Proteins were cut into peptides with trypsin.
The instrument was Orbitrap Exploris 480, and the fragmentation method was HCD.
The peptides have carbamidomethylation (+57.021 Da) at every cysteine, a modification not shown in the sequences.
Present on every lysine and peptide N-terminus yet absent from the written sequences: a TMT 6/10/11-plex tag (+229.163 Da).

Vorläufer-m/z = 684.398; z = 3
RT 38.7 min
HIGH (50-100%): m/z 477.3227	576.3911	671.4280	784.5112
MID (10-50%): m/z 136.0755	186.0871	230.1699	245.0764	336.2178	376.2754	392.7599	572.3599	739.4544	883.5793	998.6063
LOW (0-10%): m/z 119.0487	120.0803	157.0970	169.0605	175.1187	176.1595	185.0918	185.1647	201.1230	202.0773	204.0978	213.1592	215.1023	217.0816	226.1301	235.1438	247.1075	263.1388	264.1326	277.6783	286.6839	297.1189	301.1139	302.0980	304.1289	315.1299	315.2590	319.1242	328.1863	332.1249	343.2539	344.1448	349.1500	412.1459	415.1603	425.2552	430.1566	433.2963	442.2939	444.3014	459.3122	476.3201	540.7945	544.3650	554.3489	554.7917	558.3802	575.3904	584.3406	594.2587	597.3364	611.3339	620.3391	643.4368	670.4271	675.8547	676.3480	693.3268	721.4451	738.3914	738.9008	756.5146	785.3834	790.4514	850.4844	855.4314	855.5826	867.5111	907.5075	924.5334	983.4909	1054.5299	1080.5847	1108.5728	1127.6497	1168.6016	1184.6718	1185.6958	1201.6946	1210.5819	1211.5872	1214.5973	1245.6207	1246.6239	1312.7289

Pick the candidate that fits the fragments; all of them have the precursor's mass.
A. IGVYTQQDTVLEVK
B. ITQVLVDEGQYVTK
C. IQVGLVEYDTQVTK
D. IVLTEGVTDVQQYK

Chosen: B (ITQVLVDEGQYVTK).

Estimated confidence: 0.99
Assigned peaks: y1 at 376.2754, y2 at 477.3227, y3 at 576.3911, y4 at 739.4544, y5 at 867.5111, y6 at 924.5334, y8 at 1168.6016, b1 at 343.2539, b2 at 444.3014, b3 at 572.3599, b4 at 671.4280, b5 at 784.5112, b6 at 883.5793, b7 at 998.6063, b8 at 1127.6497, b9 at 1184.6718, b10 at 1312.7289, y2-H2O at 459.3122, y3-H2O at 558.3802, y4-H2O at 721.4451, y5-NH3 at 850.4844, y5-H2O²⁺ at 425.2552, y6-NH3 at 907.5075, b3-H2O at 554.3489, a1 at 315.2590, a3 at 544.3650, a4 at 643.4368, a5 at 756.5146, a6 at 855.5826, int. VL-CO at 185.1647, int. GQ at 186.0871, int. VT at 201.1230, int. VL at 213.1592, int. VD at 215.1023, int. DE-CO at 217.0816, int. YV-CO at 235.1438, int. DE at 245.0764, int. YV at 263.1388, int. EGQ-H2O at 297.1189, int. DEG at 302.0980, int. EGQ at 315.1299, int. LVD at 328.1863, int. VDE at 344.1448, int. GQY at 349.1500, int. DEGQ at 430.1566, immonium Y at 136.0755, intact tag at 230.1699